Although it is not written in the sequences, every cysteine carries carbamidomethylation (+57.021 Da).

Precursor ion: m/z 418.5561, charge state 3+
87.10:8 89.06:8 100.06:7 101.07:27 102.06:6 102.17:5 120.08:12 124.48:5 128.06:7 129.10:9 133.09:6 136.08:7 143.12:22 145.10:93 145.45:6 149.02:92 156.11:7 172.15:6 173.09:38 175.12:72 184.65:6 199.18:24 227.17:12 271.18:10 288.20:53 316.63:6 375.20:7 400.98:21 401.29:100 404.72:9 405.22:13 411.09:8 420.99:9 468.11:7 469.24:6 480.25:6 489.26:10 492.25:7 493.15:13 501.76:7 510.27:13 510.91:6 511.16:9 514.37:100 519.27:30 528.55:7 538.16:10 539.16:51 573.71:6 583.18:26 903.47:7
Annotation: 175.12 [y1], 288.20 [y2], 401.29 [y3], 514.37 [y4], 271.18 [y2-NH3]
Interpretation: MQ[Deamidated]S[Phospho]RRLLLR, 0.95
Elemental formula: C49H93N18O16PS

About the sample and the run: Sampled organism(s): Xenopus tropicalis. Recorded for this sample: material: whole embryo lysate, soluble fraction; genotype: mink1 crispant; treatment: Cas9 with mink1 sgRNA injection; time: stage 10. Acquired on LTQ Orbitrap Elite.